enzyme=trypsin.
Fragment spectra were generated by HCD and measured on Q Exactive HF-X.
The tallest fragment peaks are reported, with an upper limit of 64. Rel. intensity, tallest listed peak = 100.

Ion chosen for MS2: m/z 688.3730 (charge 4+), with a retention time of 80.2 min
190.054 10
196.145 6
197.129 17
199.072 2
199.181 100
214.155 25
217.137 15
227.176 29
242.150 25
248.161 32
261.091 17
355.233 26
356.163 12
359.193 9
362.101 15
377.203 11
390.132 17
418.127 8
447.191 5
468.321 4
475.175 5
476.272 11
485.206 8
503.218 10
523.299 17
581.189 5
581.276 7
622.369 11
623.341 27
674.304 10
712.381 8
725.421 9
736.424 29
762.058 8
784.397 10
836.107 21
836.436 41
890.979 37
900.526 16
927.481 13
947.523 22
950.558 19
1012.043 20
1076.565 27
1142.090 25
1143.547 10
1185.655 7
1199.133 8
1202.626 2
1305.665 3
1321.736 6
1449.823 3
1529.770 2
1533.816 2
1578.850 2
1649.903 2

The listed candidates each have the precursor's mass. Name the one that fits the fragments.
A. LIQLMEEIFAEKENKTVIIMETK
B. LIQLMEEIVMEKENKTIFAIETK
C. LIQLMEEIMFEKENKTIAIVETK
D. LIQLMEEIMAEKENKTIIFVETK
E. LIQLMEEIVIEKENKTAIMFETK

Choice D (LIQLMEEIMAEKENKTIIFVETK). Matched b and y ions stand at 10 for A, 10 for B, 12 for C, 18 for D and 10 for E.

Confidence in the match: 0.99
Annotation:
mz,ion
199.181,a2+
214.155,internal-IQ-CO
227.176,b2+
242.150,internal-IQ
248.161,y2+
261.091,internal-ME
355.233,b3+
359.193,y3-H2O+
377.203,y3+
390.132,internal-MEE
468.321,b4+
476.272,y4+
503.218,internal-LMEE
623.341,y5+
725.421,y12++
736.424,y6+
890.979,y15++
947.523,y16++
950.558,y8+
1012.043,y17++
1076.565,y18++
1142.090,y19++
1321.736,y11+
1449.823,y12+
1649.903,y14+